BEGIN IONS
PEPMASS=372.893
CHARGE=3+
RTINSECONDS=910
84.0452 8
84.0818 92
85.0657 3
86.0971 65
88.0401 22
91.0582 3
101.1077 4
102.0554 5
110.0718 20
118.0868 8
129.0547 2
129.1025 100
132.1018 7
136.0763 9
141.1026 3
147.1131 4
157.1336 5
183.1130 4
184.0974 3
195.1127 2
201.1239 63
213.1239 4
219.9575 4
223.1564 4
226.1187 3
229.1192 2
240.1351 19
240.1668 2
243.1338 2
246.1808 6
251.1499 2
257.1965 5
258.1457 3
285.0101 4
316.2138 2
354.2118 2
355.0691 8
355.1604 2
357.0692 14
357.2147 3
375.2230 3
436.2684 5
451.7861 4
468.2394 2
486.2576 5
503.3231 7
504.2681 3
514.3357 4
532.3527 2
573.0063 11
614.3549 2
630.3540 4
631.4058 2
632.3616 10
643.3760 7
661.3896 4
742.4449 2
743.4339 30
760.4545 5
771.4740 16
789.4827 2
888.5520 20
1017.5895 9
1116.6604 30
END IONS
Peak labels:
| m/z | ion |
|---|---|
| 84.0452 | immonium E-H2O |
| 84.0818 | immonium K-NH3 |
| 86.0971 | immonium L/I |
| 88.0401 | a_1 |
| 101.1077 | immonium K |
| 102.0554 | immonium E |
| 118.0868 | y_1 |
| 201.1239 | a_2 |
| 229.1192 | b_2 |
| 246.1808 | y_2 |
| 316.2138 | y_5++ |
| 357.2147 | b_3 |
| 375.2230 | y_3 |
| 436.2684 | y_7-NH3++ |
| 468.2394 | b_4-H2O |
| 486.2576 | b_4 |
| 503.3231 | y_4 |
| 514.3357 | int KEKK |
| 614.3549 | b_5 |
| 631.4058 | y_5 |
| 742.4449 | b_6 |
| 743.4339 | y_6-NH3 |
| 760.4545 | y_6 |
| 888.5520 | y_7 |
| 1116.6604 | parent |
Top candidate: DLKEKKEKV
Posterior probability: 85%
Lower-ranked matches: KDLKEKKEV, probability 15%
More than one sequence is compatible with the scan.
Calculated monoisotopic mass: 1115.6550 Da; Share of listed intensity explained: 56%; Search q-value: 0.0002; Protein match: Parathymosin (PTMS, P20962); Position in protein: 16-24; Species: Homo sapiens; Neutral mass: 1115.657 Da; Residues whose order the peaks leave open: D1-L2

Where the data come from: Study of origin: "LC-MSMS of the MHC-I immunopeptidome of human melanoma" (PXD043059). Sample species: Homo sapiens. Experimental condition: extract: MHC class I immunoprecipitated peptides. No protease digestion was performed before the peptides were measured. Instrument of acquisition: orbitrap.